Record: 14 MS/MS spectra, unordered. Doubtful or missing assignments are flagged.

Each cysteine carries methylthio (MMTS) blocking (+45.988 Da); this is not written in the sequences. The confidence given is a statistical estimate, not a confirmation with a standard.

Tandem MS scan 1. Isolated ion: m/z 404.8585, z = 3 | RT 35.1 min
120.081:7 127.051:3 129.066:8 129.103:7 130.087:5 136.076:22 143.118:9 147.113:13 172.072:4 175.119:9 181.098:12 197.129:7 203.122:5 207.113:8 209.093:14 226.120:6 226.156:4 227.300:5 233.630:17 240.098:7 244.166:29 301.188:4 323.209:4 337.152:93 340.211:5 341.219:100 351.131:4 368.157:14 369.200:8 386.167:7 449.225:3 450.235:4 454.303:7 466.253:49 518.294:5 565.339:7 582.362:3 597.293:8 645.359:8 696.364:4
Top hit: EQQMVMPGHR
Certainty: firm
Mass error: -0.2 ppm | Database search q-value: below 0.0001
Annotated peaks:
175.12	y1
233.63	y4 2+
240.10	b2-H2O
368.16	b3-H2O
369.20	y3
386.17	b3
449.23	y4-NH3
466.25	y4
597.29	y5
696.36	y6

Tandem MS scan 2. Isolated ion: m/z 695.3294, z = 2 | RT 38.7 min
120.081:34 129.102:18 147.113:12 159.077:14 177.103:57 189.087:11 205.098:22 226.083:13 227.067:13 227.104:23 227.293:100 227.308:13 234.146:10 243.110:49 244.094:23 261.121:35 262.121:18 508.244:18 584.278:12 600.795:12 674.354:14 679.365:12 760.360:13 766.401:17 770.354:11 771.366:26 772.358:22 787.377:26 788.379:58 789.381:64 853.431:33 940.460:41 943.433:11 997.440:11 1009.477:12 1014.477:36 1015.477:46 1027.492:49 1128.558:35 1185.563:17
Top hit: GFGTSSSSSSSSALK
Certainty: firm
Mass error: +1.6 ppm | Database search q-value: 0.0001
Annotated peaks:
120.08	imm F
129.10	y1-H2O
147.11	y1
177.10	a2
205.10	b2
262.12	b3
584.28	y13-H2O 2+
679.37	y7
766.40	y8
853.43	y9
940.46	y10
1009.48	y11-H2O
1027.49	y11
1128.56	y12
1185.56	y13

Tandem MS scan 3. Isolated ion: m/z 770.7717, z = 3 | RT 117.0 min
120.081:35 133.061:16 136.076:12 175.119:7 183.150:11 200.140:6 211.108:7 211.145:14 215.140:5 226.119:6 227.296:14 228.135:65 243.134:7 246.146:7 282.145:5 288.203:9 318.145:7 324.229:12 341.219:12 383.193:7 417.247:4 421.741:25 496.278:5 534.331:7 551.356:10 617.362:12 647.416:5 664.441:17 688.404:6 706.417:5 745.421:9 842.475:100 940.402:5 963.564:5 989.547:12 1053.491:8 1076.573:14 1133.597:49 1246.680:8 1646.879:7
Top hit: LNLPILPTTTIGSFPQTVELR
Certainty: firm
Mass error: -2.7 ppm | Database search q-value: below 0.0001
Annotated peaks:
120.08	imm F
175.12	y1
183.15	internal-LP-CO
200.14	a2
211.11	b2-NH3
211.15	internal-LP
215.14	internal-TI
226.12	internal-PQ
228.14	b2
243.13	internal-EL
288.20	y2
324.23	internal-LPI
341.22	b3
417.25	y3
421.74	y7 2+
534.33	b5-NH3
551.36	b5
617.36	y5
647.42	b6-NH3
664.44	b6
745.42	y6
842.48	y7
989.55	y8
1076.57	y9
1133.60	y10
1246.68	y11
1646.88	y15

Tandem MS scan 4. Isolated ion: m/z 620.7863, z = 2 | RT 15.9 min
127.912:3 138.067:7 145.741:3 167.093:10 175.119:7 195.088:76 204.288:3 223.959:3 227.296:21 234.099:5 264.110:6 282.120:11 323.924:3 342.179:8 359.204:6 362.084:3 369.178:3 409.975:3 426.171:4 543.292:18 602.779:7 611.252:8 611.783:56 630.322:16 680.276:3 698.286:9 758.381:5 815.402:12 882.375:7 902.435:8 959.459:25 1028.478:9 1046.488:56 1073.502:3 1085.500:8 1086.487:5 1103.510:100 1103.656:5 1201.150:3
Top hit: HGSGSGQSPSPSR
Certainty: firm
Mass error: -0.9 ppm | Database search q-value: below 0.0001
Annotated peaks:
167.09	a2
175.12	y1
195.09	b2
264.11	b3-H2O
282.12	b3
342.18	y3-NH3
359.20	y3
369.18	internal-SPSP
426.17	b5
543.29	y5
611.25	b7
611.78	precursor-H2O 2+
630.32	y6
680.28	b8-H2O
698.29	b8
758.38	y7
815.40	y8
882.38	b10
902.44	y9
959.46	y10
1028.48	y11-H2O
1046.49	y11
1085.50	y12-H2O
1086.49	y12-NH3
1103.51	y12

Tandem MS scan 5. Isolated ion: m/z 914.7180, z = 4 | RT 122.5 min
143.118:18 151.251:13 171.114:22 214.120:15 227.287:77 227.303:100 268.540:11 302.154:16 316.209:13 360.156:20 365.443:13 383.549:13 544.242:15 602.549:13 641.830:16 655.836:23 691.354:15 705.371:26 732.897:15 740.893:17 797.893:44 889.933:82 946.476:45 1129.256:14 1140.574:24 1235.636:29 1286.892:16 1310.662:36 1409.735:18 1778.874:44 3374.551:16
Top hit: AVMLADMAHISGLVAANVIPSPFDYADVVTTTTHK
Certainty: good
Mass error: +0.1 ppm | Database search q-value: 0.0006
Annotated peaks:
143.12	a2
171.11	b2
214.12	internal-NV
302.15	b3
360.16	internal-PFD
544.24	internal-PSPFD
655.84	b13 2+
705.37	b14 2+
740.89	b15 2+
797.89	y14 2+
889.93	y16 2+
946.48	y17 2+
1140.57	b11
1235.64	y11
1310.66	b13
1409.74	b14
1778.87	y16

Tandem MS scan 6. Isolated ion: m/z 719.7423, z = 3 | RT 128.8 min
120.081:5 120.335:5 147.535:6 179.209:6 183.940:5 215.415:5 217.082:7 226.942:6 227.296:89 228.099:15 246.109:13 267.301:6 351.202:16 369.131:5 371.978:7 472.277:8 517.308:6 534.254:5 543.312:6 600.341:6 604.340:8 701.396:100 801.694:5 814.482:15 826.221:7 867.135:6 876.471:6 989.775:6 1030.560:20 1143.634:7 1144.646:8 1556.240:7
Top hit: SSALLTVQTLLSELPSLQTR
Certainty: good
Mass error: -0.1 ppm | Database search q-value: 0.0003
Annotated peaks:
217.08	internal-SE
228.10	b3-H2O
246.11	b3
351.20	y6 2+
472.28	b5
517.31	y4
604.34	y5
701.40	y6
814.48	y7
1030.56	y9
1143.63	y10
1144.65	y10 isotope

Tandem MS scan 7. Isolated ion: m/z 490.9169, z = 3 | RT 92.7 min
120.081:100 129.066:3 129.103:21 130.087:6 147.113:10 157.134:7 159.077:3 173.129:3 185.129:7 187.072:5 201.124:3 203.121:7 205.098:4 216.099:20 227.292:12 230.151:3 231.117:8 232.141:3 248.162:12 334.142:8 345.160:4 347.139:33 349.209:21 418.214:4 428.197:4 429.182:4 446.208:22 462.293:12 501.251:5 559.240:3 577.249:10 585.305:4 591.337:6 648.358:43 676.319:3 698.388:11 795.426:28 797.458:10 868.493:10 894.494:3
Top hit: TNMVMVFGEITTK
Certainty: firm
Mass error: +2.1 ppm | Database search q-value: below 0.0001
Annotated peaks:
120.08	imm F
129.10	y1-H2O
130.09	y1-NH3
147.11	y1
159.08	internal-GE-CO
187.07	internal-GE
203.12	internal-MV-CO
205.10	internal-FG
216.10	b2
230.15	y2-H2O
231.12	internal-MV
248.16	y2
334.14	internal-FGE
345.16	internal-NMV
347.14	b3
349.21	y3
418.21	a4
428.20	b4-H2O
429.18	b4-NH3
446.21	b4
462.29	y4
559.24	b5-H2O
577.25	b5
591.34	y5
648.36	y6
676.32	b6
795.43	y7
894.49	y8

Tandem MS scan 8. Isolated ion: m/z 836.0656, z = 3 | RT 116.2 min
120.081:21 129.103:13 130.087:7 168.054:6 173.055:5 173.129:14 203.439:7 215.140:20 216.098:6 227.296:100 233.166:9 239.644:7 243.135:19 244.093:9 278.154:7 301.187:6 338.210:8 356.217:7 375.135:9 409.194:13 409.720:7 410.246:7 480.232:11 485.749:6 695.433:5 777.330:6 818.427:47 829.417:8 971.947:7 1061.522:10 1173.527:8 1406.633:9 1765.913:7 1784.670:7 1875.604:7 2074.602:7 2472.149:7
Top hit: ELLVNEMLGTTDENEPLQAMMK
Certainty: good
Mass error: -2.0 ppm | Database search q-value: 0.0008
Annotated peaks:
129.10	y1-H2O
130.09	y1-NH3
215.14	a2
243.14	b2
278.15	y2
338.21	b3-H2O
356.22	b3
375.14	internal-NEM
409.19	y3
409.72	y7 2+
480.23	y4
818.43	y7
829.42	b7
1061.52	y9
1173.53	y10-NH3
1406.63	y12

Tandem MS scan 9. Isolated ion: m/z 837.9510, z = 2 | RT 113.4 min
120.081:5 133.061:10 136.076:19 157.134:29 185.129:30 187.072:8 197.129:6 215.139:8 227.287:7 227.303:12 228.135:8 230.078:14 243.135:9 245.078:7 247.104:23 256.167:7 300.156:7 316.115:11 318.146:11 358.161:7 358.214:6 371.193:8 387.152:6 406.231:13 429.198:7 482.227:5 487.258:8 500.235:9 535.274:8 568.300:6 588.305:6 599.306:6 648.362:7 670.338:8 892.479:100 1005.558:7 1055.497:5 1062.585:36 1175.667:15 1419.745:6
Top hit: ALADELGIPFLETSAK
Certainty: firm
Mass error: -0.1 ppm | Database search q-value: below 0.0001
Annotated peaks:
120.08	imm F
157.13	a2
185.13	b2
187.07	internal-AD
215.14	internal-EL-CO
243.14	internal-EL
245.08	internal-DE
256.17	b3
300.16	internal-LAD
316.12	internal-ADE
358.16	internal-DEL
358.21	internal-IPF
371.19	b4
406.23	y4
429.20	internal-LADE
482.23	b5-H2O
487.26	internal-PFLE
500.24	b5
535.27	y5
588.31	internal-PFLET
648.36	y6
670.34	b7
892.48	y8
1005.56	y9
1062.59	y10
1175.67	y11
1419.75	y13

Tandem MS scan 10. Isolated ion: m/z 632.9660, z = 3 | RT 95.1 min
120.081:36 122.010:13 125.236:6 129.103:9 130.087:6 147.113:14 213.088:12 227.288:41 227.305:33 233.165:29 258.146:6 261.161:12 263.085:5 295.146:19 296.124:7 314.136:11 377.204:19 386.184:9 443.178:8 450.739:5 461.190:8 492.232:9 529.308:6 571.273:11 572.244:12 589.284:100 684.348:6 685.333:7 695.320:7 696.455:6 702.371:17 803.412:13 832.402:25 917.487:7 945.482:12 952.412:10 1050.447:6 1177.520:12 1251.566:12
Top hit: LFTFHADICTLPDTEK
Certainty: firm
Mass error: -1.9 ppm | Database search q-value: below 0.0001
Annotated peaks:
120.08	imm F
129.10	y1-H2O
130.09	y1-NH3
147.11	y1
213.09	internal-PD
233.17	a2
258.15	y2-H2O
261.16	b2
295.15	y5 2+
296.12	internal-PDT-H2O
314.14	internal-PDT
377.20	y3
386.18	internal-TFH
443.18	internal-PDTE
461.19	internal-CTLP
492.23	y4
571.27	y5-H2O
589.28	y5
702.37	y6
803.41	y7
832.40	b7
917.49	a8
945.48	b8
952.41	y8
1177.52	b10-H2O
1251.57	y11

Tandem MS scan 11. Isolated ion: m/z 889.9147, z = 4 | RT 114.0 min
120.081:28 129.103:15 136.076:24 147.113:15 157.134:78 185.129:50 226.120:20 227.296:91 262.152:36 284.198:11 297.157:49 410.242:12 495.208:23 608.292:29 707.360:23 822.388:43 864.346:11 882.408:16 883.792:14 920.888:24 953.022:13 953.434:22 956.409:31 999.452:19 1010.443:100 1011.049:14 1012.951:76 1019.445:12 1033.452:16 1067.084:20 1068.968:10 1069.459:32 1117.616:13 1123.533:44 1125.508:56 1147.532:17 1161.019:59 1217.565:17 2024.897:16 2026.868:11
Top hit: AIVDSGFEHPSEVQHECIPQAILGMDVICQAK
Certainty: good
Mass error: -0.9 ppm | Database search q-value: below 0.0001
Annotated peaks:
120.08	imm F
129.10	y1-H2O
147.11	y1
157.13	a2
185.13	b2
226.12	internal-PQ
284.20	b3
297.16	internal-PQA
410.24	internal-IPQA
495.21	y4
608.29	y5
707.36	y6
822.39	y7
953.43	y8
956.41	b17 2+
1010.44	y9
1012.95	b18 2+
1123.53	y10
1125.51	b20 2+
1161.02	b21 2+
1217.57	b22 2+
2024.90	b18

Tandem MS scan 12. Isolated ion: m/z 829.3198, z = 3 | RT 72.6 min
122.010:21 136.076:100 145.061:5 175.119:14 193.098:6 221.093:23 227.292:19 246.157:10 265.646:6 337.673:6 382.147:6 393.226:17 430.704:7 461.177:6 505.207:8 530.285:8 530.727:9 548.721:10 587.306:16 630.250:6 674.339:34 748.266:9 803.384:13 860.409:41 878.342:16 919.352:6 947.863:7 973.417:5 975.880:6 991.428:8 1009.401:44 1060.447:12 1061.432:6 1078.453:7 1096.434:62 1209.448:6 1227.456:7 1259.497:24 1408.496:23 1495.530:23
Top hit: YGSGGGGGGGGGGLSCYSCGESGHFAR
Certainty: firm
Mass error: +2.9 ppm | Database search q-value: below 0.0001
Annotated peaks:
136.08	imm Y
145.06	internal-GS
175.12	y1
193.10	a2
221.09	b2
246.16	y2
265.65	y4 2+
337.67	y6 2+
393.23	y3
430.70	y8 2+
461.18	b6-H2O
505.21	y9 2+
530.29	y4
548.72	y10 2+
587.31	y5
630.25	y11 2+
674.34	y6
748.27	y13 2+
803.38	y7
860.41	y8
878.34	b13
973.42	b14-H2O
975.88	y20 2+
991.43	b14
1009.40	y9
1060.45	b15-H2O
1078.45	b15
1096.43	y10
1209.45	b16-H2O
1227.46	b16
1259.50	y11
1408.50	y12
1495.53	y13

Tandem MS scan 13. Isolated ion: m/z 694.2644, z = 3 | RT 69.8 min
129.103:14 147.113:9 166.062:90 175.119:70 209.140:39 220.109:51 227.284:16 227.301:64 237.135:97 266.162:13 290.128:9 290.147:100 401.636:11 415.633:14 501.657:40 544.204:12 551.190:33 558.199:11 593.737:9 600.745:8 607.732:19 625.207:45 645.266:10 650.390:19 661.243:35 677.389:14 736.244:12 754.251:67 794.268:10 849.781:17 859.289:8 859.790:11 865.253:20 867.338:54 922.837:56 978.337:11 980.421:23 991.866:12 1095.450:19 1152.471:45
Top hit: VHKECCHGDLLECADDR
Certainty: firm
Mass error: -2.4 ppm | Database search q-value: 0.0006
Annotated peaks:
175.12	y1
209.14	a2
237.14	b2
266.16	internal-HK
290.15	y2
544.20	internal-HKEC
551.19	b9 2+
607.73	b10 2+
625.21	y5
645.27	y11 2+
661.24	y16 3+
736.24	y6-H2O
754.25	y6
794.27	y13 2+
849.78	y14-H2O 2+
867.34	y7
922.84	y15 2+
980.42	y8
1095.45	y9
1152.47	y10

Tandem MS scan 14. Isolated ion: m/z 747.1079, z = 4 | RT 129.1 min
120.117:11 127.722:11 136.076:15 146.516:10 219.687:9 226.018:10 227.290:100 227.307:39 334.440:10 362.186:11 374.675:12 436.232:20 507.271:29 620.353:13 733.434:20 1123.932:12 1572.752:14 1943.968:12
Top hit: IAAFVPNDGCLNYIEENDEVLIAGFGR
Certainty: tentative
Annotated peaks:
136.08	imm Y
362.19	y3-NH3
436.23	y4
507.27	y5
620.35	y6
733.43	y7

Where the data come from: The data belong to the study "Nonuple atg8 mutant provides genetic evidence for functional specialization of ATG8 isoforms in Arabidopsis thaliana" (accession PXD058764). The sample under study is from Arabidopsis thaliana. Sample conditions: strain: Col-0; material: seedlings, 7-day-old; extract: streptavidin pull-down of biotinylated proteins, on-bead trypsin digest. Proteolysis: trypsin. Spectra from Orbitrap Exploris 480, fragmentation method HCD.